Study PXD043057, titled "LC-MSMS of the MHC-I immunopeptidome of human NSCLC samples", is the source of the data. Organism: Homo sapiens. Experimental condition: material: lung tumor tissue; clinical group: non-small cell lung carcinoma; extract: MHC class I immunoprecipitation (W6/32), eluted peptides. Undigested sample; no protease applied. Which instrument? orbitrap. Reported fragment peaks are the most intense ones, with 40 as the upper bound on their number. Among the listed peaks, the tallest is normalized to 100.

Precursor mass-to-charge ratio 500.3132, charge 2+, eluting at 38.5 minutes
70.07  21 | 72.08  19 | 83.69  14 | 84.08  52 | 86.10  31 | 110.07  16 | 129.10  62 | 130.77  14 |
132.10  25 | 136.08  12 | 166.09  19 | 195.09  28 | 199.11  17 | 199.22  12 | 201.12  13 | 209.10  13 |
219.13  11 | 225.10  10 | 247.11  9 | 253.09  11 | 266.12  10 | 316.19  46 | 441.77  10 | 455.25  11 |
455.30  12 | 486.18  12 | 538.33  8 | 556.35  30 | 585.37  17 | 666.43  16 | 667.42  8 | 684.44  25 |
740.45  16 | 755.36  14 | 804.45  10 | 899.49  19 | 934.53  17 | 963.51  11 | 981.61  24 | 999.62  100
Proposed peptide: KKSLQVPSI (toss-up); KTINKVPTV (toss-up)
More than one peptide fits the precursor and some of the fragments.
Precursor neutral mass: 998.612 Da
Labelled peaks for the leading candidate:
- 70.07: immonium P
- 72.08: immonium V
- 84.08: immonium K-NH3
- 86.10: immonium L/I
- 132.10: y1
- 201.12: y2-H2O
- 219.13: y2
- 316.19: y3
- 585.37: b5
- 666.43: b6-H2O
- 684.44: b6
- 999.62: precursor